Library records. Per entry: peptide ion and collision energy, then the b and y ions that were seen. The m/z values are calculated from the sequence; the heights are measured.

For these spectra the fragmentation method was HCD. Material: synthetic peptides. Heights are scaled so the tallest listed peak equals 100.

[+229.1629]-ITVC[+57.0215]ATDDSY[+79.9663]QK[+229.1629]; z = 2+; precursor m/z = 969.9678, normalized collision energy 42
[444.302,100] [b2]
[343.254,95] [b1]
[376.276,64] [y1]
[543.370,42] [b3]
[703.401,36] [b4]
[834.396,29] [y4]
[504.334,28] [y2]
[774.438,18] [b5]
[1105.540,14] [b8]
[949.423,13] [y5]
[990.513,12] [b7]
[747.364,7] [y3]
[1165.498,6] [y7]
[1192.572,6] [b9]
[1064.450,5] [y6]
[875.486,4] [b6]
[1236.535,3] [y8]

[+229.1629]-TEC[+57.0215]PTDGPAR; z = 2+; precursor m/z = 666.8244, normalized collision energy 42
[400.230,100] [y4]
[175.119,21] [y1]
[933.419,18] [b6]
[620.291,16] [b3]
[460.260,14] [b2]
[331.218,8] [b1]
[990.440,6] [b7]
[713.358,4] [y7]
[873.388,4] [y8]
[343.209,2] [y3]
[818.392,2] [b5]
[1002.431,2] [y9]
[515.257,1] [y5]
[616.305,1] [y6]
[717.344,1] [b4]

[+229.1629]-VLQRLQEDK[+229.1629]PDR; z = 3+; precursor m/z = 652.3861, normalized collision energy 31
[891.020,100] [b11(2+)]
[175.119,61] [y1]
[606.351,53] [b8(2+)]
[744.457,27] [y4]
[372.732,22] [y4(2+)]
[1211.695,15] [b8]
[784.980,7] [b9(2+)]
[548.837,6] [b7(2+)]
[813.960,6] [y11(2+)]
[363.745,5] [b4(2+)]
[387.199,5] [y3]
[430.245,5] [y5(2+)]
[329.239,4] [b1]
[859.484,4] [y5]
[1096.668,3] [b7]
[484.316,2] [b6(2+)]
[615.338,2] [y8(2+)]
[1229.669,2] [y8]
[442.323,1] [b2]

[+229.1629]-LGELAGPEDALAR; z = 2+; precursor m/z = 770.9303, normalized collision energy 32
[430.277,100] [y4]
[1111.583,58] [b9]
[713.440,51] [b5]
[529.318,50] [b3]
[1198.606,50] [y12]
[175.119,38] [y1]
[343.254,37] [b1]
[642.402,34] [b4]
[828.421,30] [y8]
[899.458,29] [y9]
[1012.542,27] [y10]
[1182.620,21] [b10]
[545.304,18] [y5]
[1366.742,16] [b12]
[996.556,12] [b8]
[400.276,10] [b2]
[1295.704,10] [b11]
[1141.585,7] [y11]
[246.156,4] [y2]
[359.240,4] [y3]
[674.347,1] [y6]

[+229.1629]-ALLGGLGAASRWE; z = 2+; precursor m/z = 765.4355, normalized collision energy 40
[301.207,100] [b1]
[414.291,64] [b2]
[641.418,27] [b5]
[527.375,22] [b3]
[811.524,15] [b7]
[334.140,14] [y2]
[1003.496,12] [y10]
[584.397,11] [b4]
[754.502,9] [b6]
[882.561,9] [b8]
[1116.580,7] [y11]
[776.369,6] [y7]
[598.869,5] [b11(2+)]
[953.598,5] [b9]
[1040.630,5] [b10]
[490.241,4] [y3]
[946.474,3] [y9]
[1229.664,3] [y12]
[577.273,2] [y4]
[889.453,2] [y8]
[148.060,1] [y1]

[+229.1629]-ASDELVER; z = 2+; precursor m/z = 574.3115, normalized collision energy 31
[175.119,100] [y1]
[503.266,100] [b3]
[645.357,93] [y5]
[745.393,78] [b5]
[973.504,76] [b7]
[844.461,65] [b6]
[632.309,55] [b4]
[516.314,33] [y4]
[847.416,22] [y7]
[301.207,17] [b1]
[304.162,8] [y2]
[403.230,5] [y3]
[388.239,3] [b2]
[760.384,3] [y6]

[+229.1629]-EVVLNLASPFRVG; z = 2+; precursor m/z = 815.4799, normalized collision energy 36
[359.213,100] [b1]
[458.281,77] [b2]
[557.350,75] [b3]
[784.477,57] [b5]
[728.430,56] [b11(2+)]
[1073.610,51] [y10]
[1271.747,41] [y12]
[960.526,38] [y9]
[670.434,37] [b4]
[1172.679,37] [y11]
[1055.630,36] [b8]
[897.561,34] [b6]
[968.598,32] [b7]
[733.399,25] [y7]
[575.330,21] [y5]
[662.362,19] [y6]
[846.483,14] [y8]
[777.964,7] [b12(2+)]

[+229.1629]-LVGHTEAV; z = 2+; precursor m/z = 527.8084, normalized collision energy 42
[499.344,100] [b3]
[318.705,45] [b4(2+)]
[369.229,29] [b5(2+)]
[343.254,23] [b1]
[442.323,21] [b2]
[636.403,11] [b4]
[433.750,9] [b6(2+)]
[118.086,7] [y1]
[189.123,6] [y2]
[469.269,3] [b7(2+)]
[737.451,1] [b5]

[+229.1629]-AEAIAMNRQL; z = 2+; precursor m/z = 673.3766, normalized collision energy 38
[685.408,100] [b5]
[543.800,76] [b8(2+)]
[614.371,71] [b4]
[501.287,61] [b3]
[430.250,53] [b2]
[301.207,39] [b1]
[916.503,34] [y8]
[816.449,31] [b6]
[732.382,27] [y6]
[1045.546,26] [y9]
[607.829,23] [b9(2+)]
[530.305,16] [y4]
[845.466,15] [y7]
[930.492,15] [b7]
[416.262,9] [y3]
[661.345,8] [y5]
[260.160,7] [y2]

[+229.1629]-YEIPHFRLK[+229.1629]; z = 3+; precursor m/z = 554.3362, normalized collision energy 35
[635.360,100] [b3]
[522.276,73] [b2]
[570.366,57] [y7(2+)]
[376.276,52] [y1]
[489.360,48] [y2]
[513.824,46] [y6(2+)]
[1026.641,33] [y6]
[435.240,29] [b5(2+)]
[634.887,27] [y8(2+)]
[586.824,26] [b7(2+)]
[393.234,19] [b1]
[869.472,18] [b5]
[396.768,15] [y4(2+)]
[732.413,10] [b4]
[643.366,5] [b8(2+)]
[929.588,5] [y5]
[508.774,4] [b6(2+)]
[645.461,4] [y3]
[792.529,4] [y4]
[465.298,3] [y5(2+)]
[1268.768,3] [y8]
[323.234,2] [y3(2+)]

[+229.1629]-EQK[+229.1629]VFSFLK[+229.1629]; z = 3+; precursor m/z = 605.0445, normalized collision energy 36
[472.302,100] [b4(2+)]
[422.768,91] [b3(2+)]
[376.276,86] [y1]
[545.837,81] [b5(2+)]
[723.460,81] [y4]
[870.529,79] [y5]
[589.353,70] [b6(2+)]
[662.887,67] [b7(2+)]
[359.213,63] [b1]
[489.360,58] [y2]
[727.960,58] [y8(2+)]
[719.429,51] [b8(2+)]
[636.428,49] [y3]
[969.597,30] [y6]
[487.271,21] [b2]
[844.529,16] [b3]
[943.598,14] [b4]
[1090.666,9] [b5]
[1177.698,9] [b6]

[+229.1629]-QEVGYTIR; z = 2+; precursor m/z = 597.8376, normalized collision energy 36
[643.361,100] [b4]
[907.472,99] [b6]
[175.119,95] [y1]
[806.425,92] [b5]
[708.404,64] [y6]
[487.271,61] [b2]
[837.446,54] [y7]
[586.340,47] [b3]
[1020.556,38] [b7]
[358.229,37] [b1]
[609.336,24] [y5]
[288.203,10] [y2]